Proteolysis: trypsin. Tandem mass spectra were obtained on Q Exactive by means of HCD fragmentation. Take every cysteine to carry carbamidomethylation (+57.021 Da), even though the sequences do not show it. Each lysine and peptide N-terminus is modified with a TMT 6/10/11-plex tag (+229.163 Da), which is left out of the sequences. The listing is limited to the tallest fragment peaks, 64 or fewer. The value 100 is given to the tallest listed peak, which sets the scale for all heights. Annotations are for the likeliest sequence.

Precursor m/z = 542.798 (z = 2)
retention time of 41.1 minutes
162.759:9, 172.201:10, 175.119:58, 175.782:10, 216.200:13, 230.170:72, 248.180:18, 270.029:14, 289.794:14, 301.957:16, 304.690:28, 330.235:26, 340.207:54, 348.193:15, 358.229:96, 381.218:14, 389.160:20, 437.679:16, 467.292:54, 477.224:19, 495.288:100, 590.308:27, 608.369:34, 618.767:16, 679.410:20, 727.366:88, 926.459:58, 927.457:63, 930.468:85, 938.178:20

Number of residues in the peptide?
7 residues in total.

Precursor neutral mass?
The neutral mass is 1083.581 Da, from (m/z − 1.00728) × 2.

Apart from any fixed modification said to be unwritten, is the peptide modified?
No modification to report.

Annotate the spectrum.
175.119 y1; 230.170 cleaved tag; 330.235 a1; 340.207 b4^2; 358.229 b1; 389.160 y3-NH3; 467.292 a2; 477.224 y4; 495.288 b2; 590.308 y5; 608.369 b3; 679.410 b4; 727.366 y6

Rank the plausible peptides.
QHLACAR - confident

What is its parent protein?
NF-kappa-B inhibitor epsilon (NFKBIE, O00221), residues 338 to 344.

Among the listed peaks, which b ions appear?
b1, b2, b3 and b4.